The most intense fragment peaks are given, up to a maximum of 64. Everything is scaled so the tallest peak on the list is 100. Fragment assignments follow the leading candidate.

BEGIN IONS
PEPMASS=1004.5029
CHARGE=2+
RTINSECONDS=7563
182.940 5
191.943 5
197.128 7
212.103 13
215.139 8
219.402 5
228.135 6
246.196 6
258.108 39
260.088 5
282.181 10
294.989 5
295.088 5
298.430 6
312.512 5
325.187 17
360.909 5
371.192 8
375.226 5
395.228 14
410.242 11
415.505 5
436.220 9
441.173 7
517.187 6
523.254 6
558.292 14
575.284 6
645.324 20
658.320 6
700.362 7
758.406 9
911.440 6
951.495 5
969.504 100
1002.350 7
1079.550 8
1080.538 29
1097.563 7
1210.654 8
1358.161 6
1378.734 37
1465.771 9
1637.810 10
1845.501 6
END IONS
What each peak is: y3 at 395.228, y4 at 558.292, y5 at 645.324, y6 at 758.406, y8 at 969.504, y9 at 1097.563, y10 at 1210.654, y12 at 1378.734, y13 at 1465.771, y15 at 1637.810, b3 at 258.108, b4 at 371.192, b10 at 911.440, y8-18 at 951.495, y9-18 at 1079.550, y9-17 at 1080.538, int PN at 212.103, int NL at 228.135, int GDS at 260.088, int PAI at 282.181, int PNL at 325.187, int PAIQ at 410.242, int PNLSY at 575.284
Sequence: GAEIGDSPAIQPNLSYTFK
ID confidence: almost certain
PTMs: none
Chemical formula: C90H138N22O30
Monoisotopic mass: 2006.9949 Da
Precursor error: -1.8 ppm
Bond coverage: 11 of 18
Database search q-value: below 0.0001
Protein's organism: Chlorobaculum tepidum
Observed mass: 2006.991 Da
Residues whose order the peaks leave open: G1-E3, G5-D6, P8-A9, P12-N13, T17-K19

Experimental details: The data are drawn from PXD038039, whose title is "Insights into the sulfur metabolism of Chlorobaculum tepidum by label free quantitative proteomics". In terms of species, the sample is from Chlorobaculum tepidum TLS. Sample conditions: material: whole cell lysate; time: 20 hours post incubation. The sample was digested using trypsin. Fragment ions were generated by HCD.